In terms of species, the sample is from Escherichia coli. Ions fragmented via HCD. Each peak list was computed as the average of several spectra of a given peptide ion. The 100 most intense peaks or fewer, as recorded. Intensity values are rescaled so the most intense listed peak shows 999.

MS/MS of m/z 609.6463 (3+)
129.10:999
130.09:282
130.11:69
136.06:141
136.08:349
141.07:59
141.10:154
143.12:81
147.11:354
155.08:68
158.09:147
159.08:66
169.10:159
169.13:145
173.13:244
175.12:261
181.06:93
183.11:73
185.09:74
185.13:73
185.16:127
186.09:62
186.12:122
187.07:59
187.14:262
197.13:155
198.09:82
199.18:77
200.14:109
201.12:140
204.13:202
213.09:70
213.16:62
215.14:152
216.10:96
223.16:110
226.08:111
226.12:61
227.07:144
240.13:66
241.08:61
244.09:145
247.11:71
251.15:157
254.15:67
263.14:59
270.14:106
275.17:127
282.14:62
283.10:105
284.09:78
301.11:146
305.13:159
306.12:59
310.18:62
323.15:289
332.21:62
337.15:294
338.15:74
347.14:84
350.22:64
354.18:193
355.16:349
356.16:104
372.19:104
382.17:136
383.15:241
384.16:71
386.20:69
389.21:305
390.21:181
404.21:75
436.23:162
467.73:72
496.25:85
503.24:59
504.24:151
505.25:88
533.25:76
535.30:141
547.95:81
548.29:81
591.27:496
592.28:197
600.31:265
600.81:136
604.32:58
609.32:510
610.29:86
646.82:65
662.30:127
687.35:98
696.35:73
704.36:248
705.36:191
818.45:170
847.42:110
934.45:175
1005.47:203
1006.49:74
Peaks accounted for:
147.11: y1
275.17: y3
404.21: y4
533.25: y5
662.30: y6
847.42: y8
934.45: y9
467.73: y9++
1005.47: y10
503.24: y10++
646.82: y13++
696.35: y14++
547.95: y16+++
186.09: b2
323.15: b3
436.23: b4
535.30: b5
129.10: y1-H2O
130.09: y1-NH3
200.14: y2-H2O
201.12: y2-NH3
386.20: y4-H2O
687.35: y14-H2O++
305.13: b3-H2O
306.12: b3-NH3
604.32: b6-H2O
158.09: a2
198.09: int. ASG-H2O
216.10: int. ASG
350.22: int. HLV
130.11: y1-H2O iso1
548.29: y16+++ iso1
1006.49: y10 iso1
Proposed sequence: NAHLVSTVASGKEEEGAK (prob. 0.99)
Formula: C76H127N23O29
Share of listed intensity explained: 33%
Order not fixed by the main ion series: N1-A2, S6-V8, G11-K12, G16-A17